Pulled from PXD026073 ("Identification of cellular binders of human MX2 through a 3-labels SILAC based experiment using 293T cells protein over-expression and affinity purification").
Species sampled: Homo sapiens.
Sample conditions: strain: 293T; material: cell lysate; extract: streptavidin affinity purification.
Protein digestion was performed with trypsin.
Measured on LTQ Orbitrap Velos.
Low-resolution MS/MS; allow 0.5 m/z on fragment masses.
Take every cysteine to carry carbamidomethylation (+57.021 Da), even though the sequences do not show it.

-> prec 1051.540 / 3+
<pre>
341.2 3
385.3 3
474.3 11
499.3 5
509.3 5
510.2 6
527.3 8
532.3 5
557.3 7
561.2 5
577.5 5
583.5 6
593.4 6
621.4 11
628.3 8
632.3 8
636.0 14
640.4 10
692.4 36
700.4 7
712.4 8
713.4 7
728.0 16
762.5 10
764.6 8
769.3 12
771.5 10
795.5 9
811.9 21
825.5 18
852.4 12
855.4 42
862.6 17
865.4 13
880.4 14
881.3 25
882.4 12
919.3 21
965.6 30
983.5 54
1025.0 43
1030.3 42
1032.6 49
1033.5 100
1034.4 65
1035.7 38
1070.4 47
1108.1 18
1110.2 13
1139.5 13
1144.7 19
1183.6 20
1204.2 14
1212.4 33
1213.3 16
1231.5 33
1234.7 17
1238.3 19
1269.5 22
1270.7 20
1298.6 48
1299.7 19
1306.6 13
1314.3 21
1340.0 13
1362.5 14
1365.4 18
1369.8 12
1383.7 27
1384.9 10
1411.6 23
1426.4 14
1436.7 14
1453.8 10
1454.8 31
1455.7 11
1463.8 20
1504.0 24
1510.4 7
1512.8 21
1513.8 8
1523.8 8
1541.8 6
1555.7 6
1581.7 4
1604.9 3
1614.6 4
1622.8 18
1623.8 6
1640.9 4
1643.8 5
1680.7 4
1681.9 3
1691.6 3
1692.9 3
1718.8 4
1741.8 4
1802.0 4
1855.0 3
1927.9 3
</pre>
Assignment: SPENVIETISSLLASVTLDLSQYAM[Oxidation]DIVK
Match confidence: fairly high, 90%
Competing matches: none in contention
Elemental formula: C138H230N32O49S | Theoretical neutral mass: 3151.6210 Da | Explained intensity: 44% | Protein match: Stalled ribosome sensor GCN1 (GCN1, Q92616) | Protein's organism: Homo sapiens | Observed mass: 3151.598 Da | Residues the ladder does not order: S1-V5, T8-L12, S21-Q22, D26-V28
Peak annotations:
474.3 → y4
621.4 → y5
692.4 → y6
855.4 → y7
1070.4 → y9
1183.6 → y10
1298.6 → y11
1512.8 → y13
527.3 → b5
640.4 → b6
769.3 → b7
636.0 → b12 2+
1383.7 → b13
1454.8 → b14
728.0 → b14 2+
1541.8 → b15
771.5 → b15 2+
1640.9 → b16
1741.8 → b17
1855.0 → b18
1231.5 → b23 2+
1340.0 → b25 2+
1504.0 → b28 2+
341.2 → y3-H2O
509.3 → b5-H2O
510.2 → b5-NH3
852.4 → b8-H2O
1139.5 → b11-H2O
1523.8 → b15-H2O
762.5 → b15-H2O 2+
1622.8 → b16-H2O
811.9 → b16-H2O 2+
862.6 → b17-H2O 2+
499.3 → a5
965.6 → b9-H2O or y8-H2O
983.5 → b9 or y8
1411.6 → y12 or y26-H2O 2+
1299.7 → y11 isotope
1384.9 → b13 isotope
1455.7 → b14 isotope
1513.8 → y13 isotope